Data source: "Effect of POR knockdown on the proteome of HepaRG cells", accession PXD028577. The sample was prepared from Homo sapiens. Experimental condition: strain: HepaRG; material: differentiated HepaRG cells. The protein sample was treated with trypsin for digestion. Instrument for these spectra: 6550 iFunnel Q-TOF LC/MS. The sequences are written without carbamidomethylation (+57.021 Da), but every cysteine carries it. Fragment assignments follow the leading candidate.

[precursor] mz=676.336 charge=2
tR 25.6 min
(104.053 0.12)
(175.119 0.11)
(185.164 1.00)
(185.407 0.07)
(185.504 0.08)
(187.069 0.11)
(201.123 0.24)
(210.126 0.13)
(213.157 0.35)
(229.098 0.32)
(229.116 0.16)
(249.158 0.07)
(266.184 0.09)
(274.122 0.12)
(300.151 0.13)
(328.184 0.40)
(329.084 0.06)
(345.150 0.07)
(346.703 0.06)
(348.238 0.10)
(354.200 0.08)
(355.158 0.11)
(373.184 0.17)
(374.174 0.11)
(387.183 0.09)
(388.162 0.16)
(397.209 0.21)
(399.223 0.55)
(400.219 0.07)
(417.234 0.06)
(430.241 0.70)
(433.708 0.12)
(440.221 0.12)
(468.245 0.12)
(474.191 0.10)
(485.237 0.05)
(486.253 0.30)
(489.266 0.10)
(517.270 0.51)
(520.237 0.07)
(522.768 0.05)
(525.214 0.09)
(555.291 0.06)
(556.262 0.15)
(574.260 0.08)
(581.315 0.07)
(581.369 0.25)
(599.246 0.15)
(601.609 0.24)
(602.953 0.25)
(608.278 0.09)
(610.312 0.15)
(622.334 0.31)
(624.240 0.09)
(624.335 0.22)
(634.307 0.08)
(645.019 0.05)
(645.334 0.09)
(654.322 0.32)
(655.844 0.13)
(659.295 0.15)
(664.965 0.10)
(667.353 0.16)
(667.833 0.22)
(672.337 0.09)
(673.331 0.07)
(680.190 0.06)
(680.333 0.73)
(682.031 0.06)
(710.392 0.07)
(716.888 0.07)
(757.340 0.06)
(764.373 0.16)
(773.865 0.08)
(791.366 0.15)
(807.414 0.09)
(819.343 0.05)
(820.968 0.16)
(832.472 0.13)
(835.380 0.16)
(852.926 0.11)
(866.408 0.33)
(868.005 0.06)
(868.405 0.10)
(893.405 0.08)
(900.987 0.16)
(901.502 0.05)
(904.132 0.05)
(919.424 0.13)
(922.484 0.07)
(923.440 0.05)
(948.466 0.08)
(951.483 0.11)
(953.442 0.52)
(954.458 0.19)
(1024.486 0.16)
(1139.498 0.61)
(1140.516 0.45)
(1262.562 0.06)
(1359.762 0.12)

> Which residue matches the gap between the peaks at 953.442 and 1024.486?
The interval measures 71.044 and matches alanine (A), residue mass 71.037.

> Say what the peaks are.
175.12 y1, 430.24 y4, 517.27 y5, 680.33 y6, 866.41 y7, 433.71 y7^2, 953.44 y8, 1024.49 y9, 1139.50 y10, 213.16 b2, 328.18 b3, 399.22 b4, 486.25 b5, 672.34 b6, 835.38 b7, 468.25 b5-H2O, 654.32 b6-H2O, 185.16 a2, 667.83 precursor-NH3^2, 187.07 internal DA, 201.12 internal LD-CO, 229.12 internal LD, 387.18 internal LDAS

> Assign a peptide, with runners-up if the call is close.
VLDASWYSPGTR - very strong, 99%

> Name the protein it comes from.
Thiosulfate sulfurtransferase (TST, Q16762), residues 31 to 42.

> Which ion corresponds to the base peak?
m/z 185.164: a2, the first 2 residues (VL), charge 1+, minus CO.